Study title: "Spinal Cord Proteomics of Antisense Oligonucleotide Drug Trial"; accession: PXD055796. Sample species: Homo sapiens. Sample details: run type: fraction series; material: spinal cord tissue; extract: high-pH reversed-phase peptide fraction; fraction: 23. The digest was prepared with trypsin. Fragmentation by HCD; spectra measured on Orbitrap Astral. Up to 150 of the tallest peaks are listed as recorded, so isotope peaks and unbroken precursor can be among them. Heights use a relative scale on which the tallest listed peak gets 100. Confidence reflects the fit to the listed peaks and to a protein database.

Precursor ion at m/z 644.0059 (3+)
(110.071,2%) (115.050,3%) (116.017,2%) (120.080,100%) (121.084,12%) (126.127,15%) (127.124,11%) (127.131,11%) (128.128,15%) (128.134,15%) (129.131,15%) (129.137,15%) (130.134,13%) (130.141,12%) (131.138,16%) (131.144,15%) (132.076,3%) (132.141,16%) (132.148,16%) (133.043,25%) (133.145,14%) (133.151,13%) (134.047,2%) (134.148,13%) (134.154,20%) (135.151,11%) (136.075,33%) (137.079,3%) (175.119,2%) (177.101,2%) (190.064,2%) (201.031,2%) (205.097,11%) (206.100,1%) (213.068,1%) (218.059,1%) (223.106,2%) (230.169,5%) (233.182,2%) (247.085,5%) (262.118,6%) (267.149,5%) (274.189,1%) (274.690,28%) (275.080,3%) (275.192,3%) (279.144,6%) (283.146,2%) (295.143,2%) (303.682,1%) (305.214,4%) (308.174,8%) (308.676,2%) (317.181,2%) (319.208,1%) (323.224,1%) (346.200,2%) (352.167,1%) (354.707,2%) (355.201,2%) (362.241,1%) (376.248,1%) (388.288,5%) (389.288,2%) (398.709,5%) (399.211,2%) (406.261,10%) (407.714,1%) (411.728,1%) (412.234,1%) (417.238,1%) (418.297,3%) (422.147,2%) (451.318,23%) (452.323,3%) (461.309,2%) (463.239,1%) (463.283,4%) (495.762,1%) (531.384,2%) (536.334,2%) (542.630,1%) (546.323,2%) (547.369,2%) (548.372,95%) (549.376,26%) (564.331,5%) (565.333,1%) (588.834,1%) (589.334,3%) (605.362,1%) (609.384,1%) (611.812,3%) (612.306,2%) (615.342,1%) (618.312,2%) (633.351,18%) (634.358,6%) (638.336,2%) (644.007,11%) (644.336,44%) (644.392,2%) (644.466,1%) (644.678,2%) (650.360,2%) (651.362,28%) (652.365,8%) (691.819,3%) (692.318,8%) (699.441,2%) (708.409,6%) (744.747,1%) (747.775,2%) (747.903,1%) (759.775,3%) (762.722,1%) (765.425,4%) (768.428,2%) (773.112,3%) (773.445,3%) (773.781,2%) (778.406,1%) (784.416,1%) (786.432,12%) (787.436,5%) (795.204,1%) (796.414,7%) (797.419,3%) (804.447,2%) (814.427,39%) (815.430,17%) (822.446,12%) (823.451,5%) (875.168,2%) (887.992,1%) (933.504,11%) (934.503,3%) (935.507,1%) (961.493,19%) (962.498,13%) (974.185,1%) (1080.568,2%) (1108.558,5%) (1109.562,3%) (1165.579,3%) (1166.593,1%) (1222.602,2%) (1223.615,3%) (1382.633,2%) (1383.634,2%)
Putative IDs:
1. (tmtpro)-TGTSYFFGGC(cam)PK(tmtpro), confident
Chemical formula: C76[13C]14H134N16[15N]4O24S; Mass error: +0.4 ppm; Share of listed intensity explained: 83%; Bond coverage: 11 of 11; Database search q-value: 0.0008; Neutral mass: 1928.996 Da
Assigned peaks: GG internal 115.050, immonium F 120.080, immonium F isotope 121.084, reporter ion 126.127, reporter ion 127.124, reporter ion 127.131, reporter ion 128.128, reporter ion 128.134, reporter ion 129.131, reporter ion 129.137, reporter ion 130.134, reporter ion 130.141, reporter ion 131.138, reporter ion 131.144, reporter ion 132.141, reporter ion 132.148, immonium C(cam) 133.043, reporter ion 133.145, reporter ion 133.151, immonium C(cam) isotope 134.047, reporter ion 134.148, reporter ion 134.154, reporter ion 135.151, immonium Y 136.075, immonium Y isotope 137.079, FG-CO internal 177.101, GC(cam)-CO internal 190.064, FG internal 205.097, FG internal isotope 206.100, GC(cam) internal 218.059, FGG internal 262.118, FF-CO internal 267.149, y2++ 274.690, GGC(cam) internal 275.080, y2++ isotope 275.192, FF internal 295.143, intact tag 305.214, FFG internal 352.167, y3++ 354.707, b1 406.261, y5++ 411.728, FGGC(cam) internal 422.147, y1 451.318, y1 isotope 452.323, b2 463.283, a3 536.334, b3-H2O 546.323, y2 548.372, y2 isotope 549.376, b3 564.331, b3 isotope 565.333, b4-H2O 633.351, b4-H2O isotope 634.358, parent+++ 644.007, b4 651.362, b4 isotope 652.365, y3 708.409, y4 765.425, a5 786.432, a5 isotope 787.436, b5-H2O 796.414, b5-H2O isotope 797.419, b5 814.427, b5 isotope 815.430, y5 822.446, y5 isotope 823.451, a6 933.504, a6 isotope 934.503, a6 2nd isotope 935.507, b6 961.493, b6 isotope 962.498, a7 1080.568, b7 1108.558, b7 isotope 1109.562, b8 1165.579, b8 isotope 1166.593, b9 1222.602, b9 isotope 1223.615, b10 1382.633, b10 isotope 1383.634